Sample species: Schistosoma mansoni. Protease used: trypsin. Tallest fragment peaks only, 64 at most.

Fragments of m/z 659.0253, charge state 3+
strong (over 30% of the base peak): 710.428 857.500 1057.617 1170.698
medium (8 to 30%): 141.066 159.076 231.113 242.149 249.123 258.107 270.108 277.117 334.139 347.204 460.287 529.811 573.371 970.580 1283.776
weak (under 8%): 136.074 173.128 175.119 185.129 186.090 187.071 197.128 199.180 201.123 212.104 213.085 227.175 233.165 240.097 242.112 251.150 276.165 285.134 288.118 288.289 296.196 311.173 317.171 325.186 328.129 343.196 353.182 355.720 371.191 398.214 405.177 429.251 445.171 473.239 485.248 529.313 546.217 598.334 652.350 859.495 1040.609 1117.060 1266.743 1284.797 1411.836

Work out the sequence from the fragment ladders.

Precursor record: m/z 659.0253 | charge 3+ | neutral mass 1974.054 Da.

y ladder (C-terminus first), start = water + proton (19.018):
y1 175.119: +156.101 = R
y2 276.165: +101.046 = T
y3 347.204: +71.039 = A
y4 460.287: +113.083 = L/I
y5 573.371: +113.084 = L/I
y6 710.428: +137.057 = H
y7 857.500: +147.072 = F
y8 970.580: +113.080 = L/I
y9 1057.617: +87.037 = S
y10 1170.698: +113.081 = L/I
y11 1283.776: +113.078 = L/I
y? 1411.836: +128.060 = a gap that may be Q, or A + G (this step gives no order)
Step from the final y ion to the whole peptide (MH+): 563.23 = unidentified residues

b ladder, read from the N-terminal end, beginning with a proton (1.007):
b2 159.076: +158.069 = a gap that may be A + S, or G + T (this step gives no order)
b3 288.118: +129.042 = E

Across the two ladders, b 288.118 to the complement of y 1411.836: 276.11 = a gap that may be E + F (this step gives no order)

These singly charged ions give only part of the sequence: (158.069 Da)E(276.11 Da)(128.060 Da)LLSLFHLLATR. Each L may be isoleucine.

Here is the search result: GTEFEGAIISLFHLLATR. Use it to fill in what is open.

158.069: GT, 158.069 by calculation
276.11: FE, 276.111 by calculation
128.060: GA, 128.059 by calculation
Total: 1974.057 Da calculated, 1974.054 Da from the precursor.

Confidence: 99%
Fragment assignments: b2-H2O 141.066; b2 159.076; internal-IS-CO 173.128; y1 175.119; internal-AI 185.129; internal-EG 187.071; internal-II-CO 199.180; internal-IS 201.123; internal-II 227.175; internal-EGA-H2O 240.097; internal-GAI 242.149; internal-EF-CO 249.123; internal-HL 251.150; internal-EGA 258.107; b3-H2O 270.108; y2 276.165; internal-EF 277.117; internal-FH 285.134; b3 288.118; internal-FEG 334.139; y3 347.204; y6++ 355.720; internal-EGAI 371.191; internal-FEGA 405.177; y7++ 429.251; y4 460.287; internal-SLFH 485.248; y9++ 529.313; b5-H2O 546.217; y5 573.371; y6 710.428; y7 857.500; y8 970.580; y9 1057.617; y10 1170.698; y11-NH3 1266.743; y11 1283.776; y13 1411.836